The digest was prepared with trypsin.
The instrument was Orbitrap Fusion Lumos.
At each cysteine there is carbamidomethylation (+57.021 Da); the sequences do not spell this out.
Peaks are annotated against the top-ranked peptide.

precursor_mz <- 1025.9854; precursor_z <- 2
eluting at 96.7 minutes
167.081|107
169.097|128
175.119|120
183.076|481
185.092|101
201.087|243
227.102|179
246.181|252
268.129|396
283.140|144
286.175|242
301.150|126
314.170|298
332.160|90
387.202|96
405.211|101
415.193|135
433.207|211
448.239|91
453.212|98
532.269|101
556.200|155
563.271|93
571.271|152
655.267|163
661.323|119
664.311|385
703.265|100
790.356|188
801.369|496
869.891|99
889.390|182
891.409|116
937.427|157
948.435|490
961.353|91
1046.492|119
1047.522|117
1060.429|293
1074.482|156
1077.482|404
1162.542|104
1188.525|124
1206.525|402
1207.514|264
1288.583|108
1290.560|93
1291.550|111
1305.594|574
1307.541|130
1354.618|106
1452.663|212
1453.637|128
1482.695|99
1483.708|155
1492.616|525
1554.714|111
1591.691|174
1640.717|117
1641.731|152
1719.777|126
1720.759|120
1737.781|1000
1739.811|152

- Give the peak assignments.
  {"167.081": "int PS-H2O", "183.076": "b2-H2O", "185.092": "int PS", "201.087": "b2", "246.181": "y2", "286.175": "a3", "314.170": "b3", "433.207": "int PSTF", "448.239": "y4", "664.311": "y6", "801.369": "y7", "948.435": "y8", "1077.482": "y9", "1188.525": "y10-H2O", "1206.525": "y10", "1305.594": "y11", "1452.663": "y12", "1719.777": "y15-H2O", "1720.759": "y15-NH3", "1737.781": "y15"}

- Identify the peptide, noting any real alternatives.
  (+42.01)-SALPSTFVEEFHSESDVK, probability 99%

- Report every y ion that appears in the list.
  y2, y4, y6, y7, y8, y9, y10, y11, y12 and y15.

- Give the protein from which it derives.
  NADP-dependent oxidoreductase domain-containing protein (g.25481, A0A1B6FMV4, Cuerna arida), residues 2 to 19.

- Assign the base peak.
  Assignment for m/z 1737.781: y15, i.e. the last 15 residues (PSTFVEEFHSESDVK), charge 1+.